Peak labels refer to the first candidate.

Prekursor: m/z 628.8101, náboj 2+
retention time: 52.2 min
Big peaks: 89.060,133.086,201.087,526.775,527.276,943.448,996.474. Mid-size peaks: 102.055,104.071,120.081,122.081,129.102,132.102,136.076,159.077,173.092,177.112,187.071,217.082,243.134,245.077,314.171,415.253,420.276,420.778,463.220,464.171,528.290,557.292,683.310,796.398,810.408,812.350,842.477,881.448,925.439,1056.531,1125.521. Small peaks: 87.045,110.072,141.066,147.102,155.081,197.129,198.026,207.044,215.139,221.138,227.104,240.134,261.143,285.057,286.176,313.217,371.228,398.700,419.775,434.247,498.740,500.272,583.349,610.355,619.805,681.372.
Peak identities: immonium E 102.06, y1 132.10, a2 173.09, b2 201.09, y2-H2O 243.13, y2 261.14, a3 286.18, b3 314.17, y8-H2O 2+ 463.22, b9 2+ 498.74, precursor-H2O 2+ 619.81, b6 681.37, PRNEAD internal 683.31, b7 810.41, b8 881.45, y8-H2O 925.44, y8 943.45, b9 996.47, y9 1056.53, b10 1125.52
Candidates:
* AELPRNEADEL, confident, 99%
Modifications: none; Formula: C52H85N15O21; Precursor error: +1.0 ppm; Share of listed intensity explained: 41%; From protein: Apolipoprotein L1 (APOL1, O14791); Species: Homo sapiens; Order not shown by the fragments: A1-E2, P4-N6

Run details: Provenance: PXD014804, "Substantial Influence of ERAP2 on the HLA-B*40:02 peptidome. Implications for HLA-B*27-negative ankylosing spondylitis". Taxonomy: Homo sapiens. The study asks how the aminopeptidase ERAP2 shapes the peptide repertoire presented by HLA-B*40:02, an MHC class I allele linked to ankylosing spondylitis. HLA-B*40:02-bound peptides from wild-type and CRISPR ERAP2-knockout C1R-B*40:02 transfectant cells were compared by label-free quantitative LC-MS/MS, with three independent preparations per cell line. Recorded for this sample: strain: HMy2.C1R transfected with HLA-B*40:02; material: B lymphoblastoid cells; extract: HLA class I-bound peptides (W6/32 immunoaffinity, acid elution). Undigested sample; no protease applied. These are HCD spectra acquired on Q Exactive.